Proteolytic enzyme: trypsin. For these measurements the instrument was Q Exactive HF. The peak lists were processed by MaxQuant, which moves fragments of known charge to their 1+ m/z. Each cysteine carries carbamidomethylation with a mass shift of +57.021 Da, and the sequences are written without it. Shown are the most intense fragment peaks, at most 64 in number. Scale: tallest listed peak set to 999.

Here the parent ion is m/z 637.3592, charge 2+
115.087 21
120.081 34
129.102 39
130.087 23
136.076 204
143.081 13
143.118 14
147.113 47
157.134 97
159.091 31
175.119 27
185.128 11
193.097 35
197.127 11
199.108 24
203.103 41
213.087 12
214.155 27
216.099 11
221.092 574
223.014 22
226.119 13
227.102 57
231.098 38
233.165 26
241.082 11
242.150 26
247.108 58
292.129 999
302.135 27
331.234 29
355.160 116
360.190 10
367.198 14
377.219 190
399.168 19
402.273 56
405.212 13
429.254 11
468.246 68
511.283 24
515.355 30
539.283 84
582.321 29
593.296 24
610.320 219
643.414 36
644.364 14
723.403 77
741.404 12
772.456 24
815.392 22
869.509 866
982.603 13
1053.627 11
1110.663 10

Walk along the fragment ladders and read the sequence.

Neutral mass 1272.704 Da (precursor m/z 637.3592, 2+).

For the y series, read from the C-terminus and start from water plus a proton (19.018):
y1 147.113: +128.095 = K
y3 331.234: +184.121 = a gap that could be A + L/I
y4 402.273: +71.039 = A
y5 515.355: +113.082 = L/I
y6 643.414: +128.059 = Q
y7 772.456: +129.042 = E
y8 869.509: +97.053 = P
y10 1053.627: +184.118 = a gap that could be A + L/I
Last y -> MH+ (whole peptide): 220.08 = a gap that could be G + Y

b series, N-terminal residue first, counted from a proton (1.007):
b2 221.092: +220.085 = a gap that could be G + Y
b3 292.129: +71.037 = A
b4 405.212: +113.083 = L/I

Sequence with mass gaps: (220.085 Da)ALPEQLA(184.121 Da)K. Leu and Ile weigh the same, so both are written L.

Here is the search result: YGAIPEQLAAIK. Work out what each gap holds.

220.085: YG, 220.085 by calculation
184.121: AI, 184.121 by calculation
Total: 1272.708 Da calculated, 1272.704 Da from the precursor.

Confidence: 99%
Peak labels: y1 147.11; y3 331.23; y4 402.27; y5 515.36; y6 643.41; y7 772.46; y8 869.51; y10 1053.63; b2 221.09; b3 292.13; b4 405.21; y1-H2O 129.10; y1-NH3 130.09; a2 193.10; a4 377.22; internal AA-CO 115.09; internal AA 143.08; internal AI-CO 157.13; internal AI 185.13; internal PE-CO 199.11; internal QL-CO 214.16; internal PE 227.10; internal QL 242.15; internal PEQ 355.16; internal IPEQ 468.25; internal PEQLA 539.28; internal PEQLAA 610.32; imm Y 136.08